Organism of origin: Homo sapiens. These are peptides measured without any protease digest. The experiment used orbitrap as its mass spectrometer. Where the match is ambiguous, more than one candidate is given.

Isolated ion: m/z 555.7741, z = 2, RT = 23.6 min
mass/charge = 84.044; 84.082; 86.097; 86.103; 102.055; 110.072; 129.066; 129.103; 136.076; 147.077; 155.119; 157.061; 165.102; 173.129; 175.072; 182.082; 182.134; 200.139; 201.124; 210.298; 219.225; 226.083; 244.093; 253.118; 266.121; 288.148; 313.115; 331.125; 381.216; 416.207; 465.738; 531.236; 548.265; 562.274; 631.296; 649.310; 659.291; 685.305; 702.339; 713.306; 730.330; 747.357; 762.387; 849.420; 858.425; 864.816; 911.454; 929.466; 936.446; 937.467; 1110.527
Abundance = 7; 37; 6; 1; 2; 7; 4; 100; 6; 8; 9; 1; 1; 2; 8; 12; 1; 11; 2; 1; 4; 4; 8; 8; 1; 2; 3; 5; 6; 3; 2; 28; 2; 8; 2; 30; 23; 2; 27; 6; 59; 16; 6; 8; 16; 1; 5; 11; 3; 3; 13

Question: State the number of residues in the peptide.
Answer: 9 residues long.

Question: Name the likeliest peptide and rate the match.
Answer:
1. RMQDQAKAY	99%

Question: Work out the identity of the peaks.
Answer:
b6	730.330
K-NH3 immonium	84.082
b4	531.236
a6	702.339
b5	659.291
b7	858.425
y1	182.082
b8	929.466
y2	253.118
Q-NH3 immonium	84.044
Y immonium	136.076
b6-NH3	713.306
y3	381.216
b8-H2O	911.454
b3	416.207
b2	288.148
a5	631.296
b4++	266.121

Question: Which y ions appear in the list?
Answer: y1, y2 and y3.

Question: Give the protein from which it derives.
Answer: Tetratricopeptide repeat protein 28 (TTC28, Q96AY4), residues 912 to 920.